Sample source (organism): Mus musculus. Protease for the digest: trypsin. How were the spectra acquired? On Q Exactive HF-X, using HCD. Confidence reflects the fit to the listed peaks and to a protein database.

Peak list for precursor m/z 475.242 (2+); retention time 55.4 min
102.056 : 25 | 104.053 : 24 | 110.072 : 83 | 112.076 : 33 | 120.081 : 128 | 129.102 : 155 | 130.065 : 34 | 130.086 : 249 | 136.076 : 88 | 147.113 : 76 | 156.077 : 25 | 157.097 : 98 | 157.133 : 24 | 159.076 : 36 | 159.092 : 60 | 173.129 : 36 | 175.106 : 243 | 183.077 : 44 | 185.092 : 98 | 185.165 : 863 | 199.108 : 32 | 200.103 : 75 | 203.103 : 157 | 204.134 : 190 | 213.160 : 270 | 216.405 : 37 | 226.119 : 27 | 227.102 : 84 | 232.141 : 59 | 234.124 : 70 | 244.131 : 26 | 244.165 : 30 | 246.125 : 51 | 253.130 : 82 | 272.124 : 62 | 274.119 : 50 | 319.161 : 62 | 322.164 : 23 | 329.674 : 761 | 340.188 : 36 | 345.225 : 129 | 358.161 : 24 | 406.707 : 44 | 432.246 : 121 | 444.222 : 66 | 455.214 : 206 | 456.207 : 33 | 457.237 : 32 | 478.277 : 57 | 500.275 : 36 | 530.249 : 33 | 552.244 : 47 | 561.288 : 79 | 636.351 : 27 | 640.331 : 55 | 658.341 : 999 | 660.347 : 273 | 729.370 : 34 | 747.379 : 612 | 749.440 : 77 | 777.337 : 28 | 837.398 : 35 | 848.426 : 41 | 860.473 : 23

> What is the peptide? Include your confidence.
#1 TTSWELGR 99%

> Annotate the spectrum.
102.056 (imm E); 159.092 (imm W); 175.106 (a2); 185.092 (b2-18); 203.103 (b2); 232.141 (y2); 272.124 (b3-18); 322.164 (y5-17(2+)); 345.225 (y3); 457.237 (y4-17); 660.347 (y5); 729.370 (y6-18); 747.379 (y6); 848.426 (y7)

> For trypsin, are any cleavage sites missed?
No missed cleavages.

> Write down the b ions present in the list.
b2.